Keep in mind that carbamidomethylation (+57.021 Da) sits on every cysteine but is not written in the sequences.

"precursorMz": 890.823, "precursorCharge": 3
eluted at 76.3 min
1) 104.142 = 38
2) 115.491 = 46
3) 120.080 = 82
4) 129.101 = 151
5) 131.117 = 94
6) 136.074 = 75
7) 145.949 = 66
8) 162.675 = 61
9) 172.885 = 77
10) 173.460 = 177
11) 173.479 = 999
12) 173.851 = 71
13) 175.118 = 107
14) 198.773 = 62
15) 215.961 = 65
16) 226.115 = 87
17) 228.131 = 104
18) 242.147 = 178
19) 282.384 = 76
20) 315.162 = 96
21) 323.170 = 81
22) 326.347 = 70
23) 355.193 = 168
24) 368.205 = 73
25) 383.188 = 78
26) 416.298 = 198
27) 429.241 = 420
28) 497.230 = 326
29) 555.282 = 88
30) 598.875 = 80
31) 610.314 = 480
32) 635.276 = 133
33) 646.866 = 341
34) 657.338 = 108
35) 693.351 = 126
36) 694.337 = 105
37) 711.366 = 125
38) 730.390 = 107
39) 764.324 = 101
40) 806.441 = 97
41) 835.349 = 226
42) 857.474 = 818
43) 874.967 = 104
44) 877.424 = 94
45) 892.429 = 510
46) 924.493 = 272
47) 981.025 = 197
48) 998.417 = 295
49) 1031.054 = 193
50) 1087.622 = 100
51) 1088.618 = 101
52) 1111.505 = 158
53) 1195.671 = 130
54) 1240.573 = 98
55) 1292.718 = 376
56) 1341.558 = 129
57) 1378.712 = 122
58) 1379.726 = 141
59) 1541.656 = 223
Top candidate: [-17.0265]-QASLNLTIVDKPDPPAGIPAASDIRK (good, 90%)
Monoisotopic mass: 2669.4388 Da; Intensity explained: 47%; Backbone bonds with an ion: 8 of 25
Peak assignments:
y1-H2O 129.10
int. PAG 226.12
int. AGI 242.15
int. SLN 315.16
int. PPAG 323.17
a4 355.19
b4 383.19
y3 416.30
y8^2 429.24
b5 497.23
b6 610.31
y13^2 646.87
b7-H2O 693.35
b7-NH3 694.34
b7 711.37
b8-H2O 806.44
y8 857.47
y20^2 1031.05
y12 1195.67
y13 1292.72
b13 1378.71
b13 iso1 1379.73

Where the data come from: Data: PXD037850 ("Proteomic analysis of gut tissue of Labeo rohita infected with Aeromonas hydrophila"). Sample species: Labeo rohita. Digestion was done with trypsin. Note that the data were acquired on Orbitrap Fusion with HCD fragmentation.